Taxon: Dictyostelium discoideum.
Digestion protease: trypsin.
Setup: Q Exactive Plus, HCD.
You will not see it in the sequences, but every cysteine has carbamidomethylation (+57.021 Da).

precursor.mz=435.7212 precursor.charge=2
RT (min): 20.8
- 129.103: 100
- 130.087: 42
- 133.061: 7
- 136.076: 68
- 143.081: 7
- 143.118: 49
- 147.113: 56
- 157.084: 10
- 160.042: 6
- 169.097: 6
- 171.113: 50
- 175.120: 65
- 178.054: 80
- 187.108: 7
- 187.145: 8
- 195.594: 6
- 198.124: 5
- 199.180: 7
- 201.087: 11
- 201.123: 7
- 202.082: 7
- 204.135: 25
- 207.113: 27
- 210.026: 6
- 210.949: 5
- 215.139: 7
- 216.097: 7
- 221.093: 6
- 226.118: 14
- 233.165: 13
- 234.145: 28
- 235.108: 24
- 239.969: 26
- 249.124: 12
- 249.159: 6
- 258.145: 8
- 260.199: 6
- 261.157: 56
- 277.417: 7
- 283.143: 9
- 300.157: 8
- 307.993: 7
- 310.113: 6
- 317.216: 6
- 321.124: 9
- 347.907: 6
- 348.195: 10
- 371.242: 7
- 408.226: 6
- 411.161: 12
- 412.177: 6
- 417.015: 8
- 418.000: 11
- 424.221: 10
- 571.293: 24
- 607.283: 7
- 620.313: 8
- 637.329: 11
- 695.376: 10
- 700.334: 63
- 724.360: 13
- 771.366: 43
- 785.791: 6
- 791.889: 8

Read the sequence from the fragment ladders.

Precursor neutral mass is 869.428 Da (m/z 435.7212, charge state 2+).

y ladder from the C-terminus, baseline water + proton = 19.018:
y1 147.113: +128.095 = K
y2 261.157: +114.044 = N
y3 424.221: +163.064 = Y
y4 571.293: +147.072 = F
y5 700.334: +129.041 = E
y6 771.366: +71.032 = A
The whole peptide (MH+) lies 99.07 above the last y ion, matching V

Reading from the N-terminal end, the b series starts at a proton (1.007):
b2 171.113: +170.106 = possibly A + V, or G + L/I
b3 300.157: +129.044 = E

The matching peptide is VAEFYNK; 869.428 Da is its calculated mass.

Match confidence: almost certain, 99%
Peaks accounted for:
129.103  y(1)-18
136.076  immonium Y
700.334  y(5)
147.113  y(1)
261.157  y(2)
171.113  b(2)
143.118  a(2)
771.366  y(6)
130.087  y(1)-17
571.293  y(4)
424.221  y(3)
300.157  b(3)